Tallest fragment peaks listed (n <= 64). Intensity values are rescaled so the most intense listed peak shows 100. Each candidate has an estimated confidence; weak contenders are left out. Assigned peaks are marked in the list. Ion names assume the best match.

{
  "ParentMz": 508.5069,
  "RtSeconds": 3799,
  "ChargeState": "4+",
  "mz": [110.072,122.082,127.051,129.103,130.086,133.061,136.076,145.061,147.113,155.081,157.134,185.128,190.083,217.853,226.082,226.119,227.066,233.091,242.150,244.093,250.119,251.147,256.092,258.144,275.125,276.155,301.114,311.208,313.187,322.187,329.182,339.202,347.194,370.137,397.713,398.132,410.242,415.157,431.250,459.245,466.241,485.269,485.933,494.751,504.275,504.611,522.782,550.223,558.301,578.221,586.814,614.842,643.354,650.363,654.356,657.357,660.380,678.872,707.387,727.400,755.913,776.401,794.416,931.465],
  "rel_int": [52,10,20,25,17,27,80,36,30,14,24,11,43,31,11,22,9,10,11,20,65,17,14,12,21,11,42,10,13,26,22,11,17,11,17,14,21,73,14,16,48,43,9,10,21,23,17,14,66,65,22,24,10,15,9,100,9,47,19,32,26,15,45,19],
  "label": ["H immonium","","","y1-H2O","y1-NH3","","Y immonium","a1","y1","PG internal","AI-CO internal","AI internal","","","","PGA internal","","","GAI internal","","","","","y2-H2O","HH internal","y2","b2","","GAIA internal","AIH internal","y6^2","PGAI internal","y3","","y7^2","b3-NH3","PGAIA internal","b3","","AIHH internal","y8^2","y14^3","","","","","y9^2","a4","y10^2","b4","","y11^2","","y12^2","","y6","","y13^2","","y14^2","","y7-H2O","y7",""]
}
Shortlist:
- [Carbamidomethyl]-DQNYPGAIAIHHPNVAEK - 45%
- D[Carbamidomethyl]QNYPGAIAIHHPNVAEK - 15%

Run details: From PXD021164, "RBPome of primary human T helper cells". Organism of origin: Homo sapiens. Digest: trypsin. The spectra come from Q Exactive HF, and fragmentation was by HCD.